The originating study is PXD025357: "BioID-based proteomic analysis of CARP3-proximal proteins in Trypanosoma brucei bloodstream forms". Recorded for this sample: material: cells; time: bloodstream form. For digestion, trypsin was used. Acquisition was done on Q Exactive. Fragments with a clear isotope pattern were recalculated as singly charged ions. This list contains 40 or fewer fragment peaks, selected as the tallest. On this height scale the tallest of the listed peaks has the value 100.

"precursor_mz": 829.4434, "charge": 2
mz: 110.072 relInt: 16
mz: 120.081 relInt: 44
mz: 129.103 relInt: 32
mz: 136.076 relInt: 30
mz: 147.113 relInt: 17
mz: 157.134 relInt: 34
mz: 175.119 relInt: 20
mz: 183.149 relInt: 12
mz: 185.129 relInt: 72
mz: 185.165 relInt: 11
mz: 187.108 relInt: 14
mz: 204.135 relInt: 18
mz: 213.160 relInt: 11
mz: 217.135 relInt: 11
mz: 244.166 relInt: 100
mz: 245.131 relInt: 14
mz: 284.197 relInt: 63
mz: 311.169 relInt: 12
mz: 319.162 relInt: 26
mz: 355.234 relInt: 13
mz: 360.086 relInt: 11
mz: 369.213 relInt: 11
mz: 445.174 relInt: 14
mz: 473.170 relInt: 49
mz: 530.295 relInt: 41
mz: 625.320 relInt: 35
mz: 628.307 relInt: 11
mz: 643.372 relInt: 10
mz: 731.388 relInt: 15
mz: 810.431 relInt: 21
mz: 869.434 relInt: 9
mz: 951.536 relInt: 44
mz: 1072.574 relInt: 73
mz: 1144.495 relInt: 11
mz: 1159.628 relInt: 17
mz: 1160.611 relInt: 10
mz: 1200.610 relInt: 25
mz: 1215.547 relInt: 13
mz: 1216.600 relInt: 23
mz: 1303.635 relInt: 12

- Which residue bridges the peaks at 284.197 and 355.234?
  The residue matching the gap of 71.037 is alanine (A), residue mass 71.037.

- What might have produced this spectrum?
  AIVASGSPFPPTTLN[Deamidated]GK
How sure: 0.99

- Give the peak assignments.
  120.08 immonium F, 129.10 y1-H2O, 147.11 y1, 157.13 a2, 185.13 b2, 185.17 int IV-CO, 187.11 y2-NH3, 204.14 y2, 213.16 int IV, 217.14 int PF-CO, 245.13 int PF, 284.20 b3, 319.16 y3, 355.23 b4, 625.32 int PPTTLN[Deamidated], 731.39 y7, 810.43 y8-H2O, 1072.57 y10

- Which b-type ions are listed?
  b2, b3 and b4.